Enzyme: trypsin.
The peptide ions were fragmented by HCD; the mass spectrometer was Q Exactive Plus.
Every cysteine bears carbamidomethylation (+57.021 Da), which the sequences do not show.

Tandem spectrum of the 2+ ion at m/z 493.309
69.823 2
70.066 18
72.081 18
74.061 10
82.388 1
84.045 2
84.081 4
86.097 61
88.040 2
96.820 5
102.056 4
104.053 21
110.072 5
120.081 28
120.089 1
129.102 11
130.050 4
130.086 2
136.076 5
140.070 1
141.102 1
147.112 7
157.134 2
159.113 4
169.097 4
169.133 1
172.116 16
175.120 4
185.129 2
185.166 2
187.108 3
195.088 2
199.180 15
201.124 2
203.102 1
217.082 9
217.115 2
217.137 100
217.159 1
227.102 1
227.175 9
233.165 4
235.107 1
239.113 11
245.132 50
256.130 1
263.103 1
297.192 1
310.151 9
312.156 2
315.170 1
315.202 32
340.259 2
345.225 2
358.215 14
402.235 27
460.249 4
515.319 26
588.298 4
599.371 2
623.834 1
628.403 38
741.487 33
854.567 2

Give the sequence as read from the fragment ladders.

For the precursor at m/z 493.309 in charge state 2+, the neutral mass is 984.603 Da.

y ions: C-terminus first, starting mass water plus a proton (19.018):
y1 147.112: +128.094 = K
y3 315.202: +168.090 = a gap that fits A + P (order open)
y4 402.235: +87.033 = S
y5 515.319: +113.084 = L/I
y6 628.403: +113.084 = L/I
y7 741.487: +113.084 = L/I
y8 854.567: +113.080 = L/I
From the last y ion to the intact peptide (MH+): 131.04 = M

b ladder, starting at 1.007 for a proton, read from the N-terminus:
b2 245.132: +244.125 = a gap that fits F + P, or L/I + M (order open)
b3 358.215: +113.083 = L/I

Together the steps give MLLLLS(168.090 Da)K, with each open stretch written as its mass. L = Leu or Ile.

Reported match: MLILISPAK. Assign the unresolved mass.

The gap of 168.090 is PA, calculated 168.090.
Total: 984.604 Da calculated, 984.603 Da from the precursor.

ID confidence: confident, 99%
Ion assignments: 147.112 is y1, 315.202 is y3, 402.235 is y4, 515.319 is y5, 628.403 is y6, 741.487 is y7, 854.567 is y8, 245.132 is b2, 358.215 is b3, 129.102 is y1-H2O, 130.086 is y1-NH3, 201.124 is y2-NH3, 297.192 is y3-H2O, 217.137 is a2, 141.102 is internal-PA-CO, 169.097 is internal-PA, 199.180 is internal-LI-CO, 227.175 is internal-LI, 256.130 is internal-SPA, 340.259 is internal-LIL, 70.066 is immonium P, 84.081 is immonium K-NH3, 86.097 is immonium L/I, 104.053 is immonium M